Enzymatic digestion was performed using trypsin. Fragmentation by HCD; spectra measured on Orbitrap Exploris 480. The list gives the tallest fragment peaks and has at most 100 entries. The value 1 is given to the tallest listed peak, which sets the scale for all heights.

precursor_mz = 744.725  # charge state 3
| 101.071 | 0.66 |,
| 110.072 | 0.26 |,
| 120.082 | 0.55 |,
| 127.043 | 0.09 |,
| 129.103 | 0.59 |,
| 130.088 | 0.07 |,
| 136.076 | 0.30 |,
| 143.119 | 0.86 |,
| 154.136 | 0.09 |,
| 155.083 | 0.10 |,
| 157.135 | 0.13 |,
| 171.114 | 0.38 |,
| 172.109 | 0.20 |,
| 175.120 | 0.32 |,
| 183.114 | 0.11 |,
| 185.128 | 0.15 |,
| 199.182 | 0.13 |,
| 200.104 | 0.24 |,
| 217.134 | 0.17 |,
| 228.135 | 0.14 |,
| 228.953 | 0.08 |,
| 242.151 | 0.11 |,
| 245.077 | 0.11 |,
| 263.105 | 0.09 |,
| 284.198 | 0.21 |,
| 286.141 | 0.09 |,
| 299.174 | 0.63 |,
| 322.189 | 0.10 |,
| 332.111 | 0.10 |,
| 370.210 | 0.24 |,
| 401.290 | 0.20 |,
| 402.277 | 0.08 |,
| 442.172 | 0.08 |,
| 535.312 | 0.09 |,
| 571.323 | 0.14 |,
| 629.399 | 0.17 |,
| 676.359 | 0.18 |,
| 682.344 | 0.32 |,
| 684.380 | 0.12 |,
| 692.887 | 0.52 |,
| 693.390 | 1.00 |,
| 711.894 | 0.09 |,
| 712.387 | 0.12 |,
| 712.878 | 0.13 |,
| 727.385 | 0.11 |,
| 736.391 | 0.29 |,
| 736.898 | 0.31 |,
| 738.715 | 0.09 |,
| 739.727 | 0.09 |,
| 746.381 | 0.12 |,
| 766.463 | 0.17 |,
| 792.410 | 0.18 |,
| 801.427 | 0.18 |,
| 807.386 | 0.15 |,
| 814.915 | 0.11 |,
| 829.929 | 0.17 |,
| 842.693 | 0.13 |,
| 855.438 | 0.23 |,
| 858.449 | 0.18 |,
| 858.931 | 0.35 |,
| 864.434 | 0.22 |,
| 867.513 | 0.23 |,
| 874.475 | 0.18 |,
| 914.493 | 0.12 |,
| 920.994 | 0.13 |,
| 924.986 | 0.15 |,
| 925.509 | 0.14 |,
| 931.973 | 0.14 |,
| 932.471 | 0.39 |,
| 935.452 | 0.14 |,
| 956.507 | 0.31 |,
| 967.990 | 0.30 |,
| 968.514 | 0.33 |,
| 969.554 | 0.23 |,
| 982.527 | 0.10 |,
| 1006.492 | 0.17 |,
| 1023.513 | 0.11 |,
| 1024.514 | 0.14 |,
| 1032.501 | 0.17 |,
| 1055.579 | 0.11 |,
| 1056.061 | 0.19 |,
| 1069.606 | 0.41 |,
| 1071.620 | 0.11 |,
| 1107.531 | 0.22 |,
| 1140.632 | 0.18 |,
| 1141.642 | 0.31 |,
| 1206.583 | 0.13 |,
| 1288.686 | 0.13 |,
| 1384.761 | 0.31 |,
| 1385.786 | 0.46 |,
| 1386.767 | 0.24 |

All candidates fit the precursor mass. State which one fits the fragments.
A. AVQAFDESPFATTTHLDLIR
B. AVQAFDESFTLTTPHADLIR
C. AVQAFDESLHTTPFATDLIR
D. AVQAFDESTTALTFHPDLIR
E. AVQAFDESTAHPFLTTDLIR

A, namely AVQAFDESPFATTTHLDLIR.

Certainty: 90%
Interpreted peaks: y1 = 175.12, y3 = 401.29, y5 = 629.40, y6 = 766.46, y7 = 867.51, y9 = 1069.61, y9++ = 535.31, y10 = 1140.63, y12 = 1384.76, y12++ = 692.89, y13++ = 736.39, y15++ = 858.45, y16++ = 931.97, b2 = 171.11, b3 = 299.17, b4 = 370.21, b16++ = 858.93, y12-NH3++ = 684.38, y13-H2O++ = 727.39, y14-NH3++ = 792.41, a2 = 143.12, precursor-H2O+++ = 738.72, internal DES = 332.11, imm. Q = 101.07, imm. H = 110.07, imm. F = 120.08, y13++ iso1 = 736.90